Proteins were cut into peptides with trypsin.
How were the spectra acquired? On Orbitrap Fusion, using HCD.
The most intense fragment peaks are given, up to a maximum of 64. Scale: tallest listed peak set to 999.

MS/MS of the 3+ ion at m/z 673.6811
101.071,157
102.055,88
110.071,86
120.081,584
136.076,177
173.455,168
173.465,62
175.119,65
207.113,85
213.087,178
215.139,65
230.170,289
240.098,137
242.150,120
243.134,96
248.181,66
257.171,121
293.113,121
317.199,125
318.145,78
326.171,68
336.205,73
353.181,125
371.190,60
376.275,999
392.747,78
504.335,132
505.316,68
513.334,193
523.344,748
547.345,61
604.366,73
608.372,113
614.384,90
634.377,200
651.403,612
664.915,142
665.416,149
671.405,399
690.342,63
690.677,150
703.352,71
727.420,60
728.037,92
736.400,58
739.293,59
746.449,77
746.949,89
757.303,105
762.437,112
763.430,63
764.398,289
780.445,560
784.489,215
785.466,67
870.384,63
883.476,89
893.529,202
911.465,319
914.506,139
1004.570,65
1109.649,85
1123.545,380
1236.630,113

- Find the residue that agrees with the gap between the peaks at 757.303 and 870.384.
  Observed difference: 113.081. Matching residue: leucine or isoleucine (L/I). Residue mass: 113.084.

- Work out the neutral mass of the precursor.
  Taking the proton mass 1.00728 off the m/z and then multiplying by 3 gives 2018.021 Da.

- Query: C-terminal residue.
  Lysine [K].

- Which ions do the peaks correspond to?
  Q immonium at 101.071 | E immonium at 102.055 | F immonium at 120.081 | Y immonium at 136.076 | a2 at 207.113 | int(EL-CO) at 215.139 | whole tag at 230.170 | int(LQ) at 242.150 | int(EL) at 243.134 | int(EY) at 293.113 | b3-H2O at 318.145 | int(ELQ-H2O) at 353.181 | int(ELQ) at 371.190 | y1 at 376.275 | y2 at 523.344 | y3-NH3 at 634.377 | y3 at 651.403 | b6-H2O at 739.293 | b6 at 757.303 | y4-H2O at 762.437 | y4 at 780.445 | b7 at 870.384 | y5 at 893.529 | y6-NH3 at 1004.570

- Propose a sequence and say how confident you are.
  FSTEYELQQLEQFK(tmt)
Posterior probability: 0.99
Other candidates: none in contention

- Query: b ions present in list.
  b6 and b7.